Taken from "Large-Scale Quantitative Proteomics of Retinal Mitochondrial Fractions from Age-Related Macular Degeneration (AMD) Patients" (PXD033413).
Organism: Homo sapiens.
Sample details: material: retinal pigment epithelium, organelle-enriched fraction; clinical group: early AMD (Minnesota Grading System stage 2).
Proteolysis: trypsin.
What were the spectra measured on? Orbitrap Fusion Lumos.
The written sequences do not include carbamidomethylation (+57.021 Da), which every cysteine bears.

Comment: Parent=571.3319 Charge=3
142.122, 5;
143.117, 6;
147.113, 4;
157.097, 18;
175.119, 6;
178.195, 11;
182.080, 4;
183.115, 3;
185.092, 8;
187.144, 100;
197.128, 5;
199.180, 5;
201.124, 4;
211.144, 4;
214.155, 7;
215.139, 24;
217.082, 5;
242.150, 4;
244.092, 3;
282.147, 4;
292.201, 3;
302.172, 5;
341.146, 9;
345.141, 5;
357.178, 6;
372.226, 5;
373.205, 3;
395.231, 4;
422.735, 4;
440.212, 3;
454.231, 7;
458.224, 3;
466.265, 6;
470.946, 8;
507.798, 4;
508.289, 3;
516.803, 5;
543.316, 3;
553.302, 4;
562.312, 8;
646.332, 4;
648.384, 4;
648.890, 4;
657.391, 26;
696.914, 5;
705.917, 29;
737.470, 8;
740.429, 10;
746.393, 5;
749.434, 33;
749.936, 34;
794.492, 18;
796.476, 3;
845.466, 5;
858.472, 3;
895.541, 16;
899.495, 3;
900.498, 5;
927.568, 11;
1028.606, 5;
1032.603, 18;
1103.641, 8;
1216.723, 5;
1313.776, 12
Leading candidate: TISPPLAHTGPGPVLVR - very strong
Mods: none
Chemical formula: C78H130N22O21
Mass error: -2.5 ppm
Matched intensity: 74%
Backbone bonds with an ion: 11 of 16
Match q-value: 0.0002
Source protein: Hormone-sensitive lipase (LIPE, Q05469)
Location: 588-604
Organism: Homo sapiens
Neutral mass: 1710.974 Da
Peptide ends: one end was not made by the enzyme
Peaks accounted for:
142.122, 5 "?";
143.117, 6 "?";
147.113, 4 "?";
157.097, 18 "internal-SP-CO";
175.119, 6 "y1";
178.195, 11 "?";
182.080, 4 "?";
183.115, 3 "internal-IS-H2O";
185.092, 8 "internal-SP";
187.144, 100 "a2";
197.128, 5 "b2-H2O";
199.180, 5 "?";
201.124, 4 "internal-IS";
211.144, 4 "internal-PL";
214.155, 7 "?";
215.139, 24 "b2";
217.082, 5 "?";
242.150, 4 "?";
244.092, 3 "?";
282.147, 4 "internal-SPP";
292.201, 3 "y5++";
302.172, 5 "b3";
341.146, 9 "?";
345.141, 5 "?";
357.178, 6 "?";
372.226, 5 "?";
373.205, 3 "?";
395.231, 4 "internal-ISPP";
422.735, 4 "?";
440.212, 3 "?";
454.231, 7 "?";
458.224, 3 "?";
466.265, 6 "?";
470.946, 8 "y14+++";
507.798, 4 "y10-H2O++";
508.289, 3 "y10-NH3++";
516.803, 5 "y10++";
543.316, 3 "y11-H2O++";
553.302, 4 "?";
562.312, 8 "?";
646.332, 4 "?";
648.384, 4 "y13-H2O++";
648.890, 4 "y13-H2O++ 13C";
657.391, 26 "y13++";
696.914, 5 "y14-H2O++";
705.917, 29 "y14++";
737.470, 8 "y7";
740.429, 10 "y15-H2O++";
746.393, 5 "?";
749.434, 33 "y15++";
749.936, 34 "y15++ 13C";
794.492, 18 "y8";
796.476, 3 "?";
845.466, 5 "?";
858.472, 3 "?";
895.541, 16 "y9";
899.495, 3 "?";
900.498, 5 "b9-H2O";
927.568, 11 "?";
1028.606, 5 "?";
1032.603, 18 "y10";
1103.641, 8 "y11";
1216.723, 5 "y12";
1313.776, 12 "y13"